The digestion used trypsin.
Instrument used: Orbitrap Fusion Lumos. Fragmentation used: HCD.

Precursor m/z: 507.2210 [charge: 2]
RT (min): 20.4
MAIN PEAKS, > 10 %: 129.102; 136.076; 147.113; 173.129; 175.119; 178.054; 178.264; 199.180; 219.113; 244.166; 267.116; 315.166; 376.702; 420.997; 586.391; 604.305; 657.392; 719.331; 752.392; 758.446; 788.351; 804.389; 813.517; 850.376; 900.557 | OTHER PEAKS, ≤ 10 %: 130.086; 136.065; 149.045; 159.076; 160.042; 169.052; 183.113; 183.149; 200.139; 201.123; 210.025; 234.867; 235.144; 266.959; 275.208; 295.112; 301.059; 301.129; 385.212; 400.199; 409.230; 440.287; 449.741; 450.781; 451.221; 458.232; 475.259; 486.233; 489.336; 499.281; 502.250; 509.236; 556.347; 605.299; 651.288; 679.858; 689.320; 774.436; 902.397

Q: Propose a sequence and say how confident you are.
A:
#1 YMDENSVR: 98%

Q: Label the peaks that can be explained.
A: y1 at 175.119; y4 at 475.259; y5 at 604.305; y6 at 719.331; y7 at 850.376; b2 at 295.112; y4-NH3 at 458.232; a2 at 267.116; Imm-Y at 136.076

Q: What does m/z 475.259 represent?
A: Peak m/z 475.259 -> y4: the last 4 residues (NSVR), charge 1+.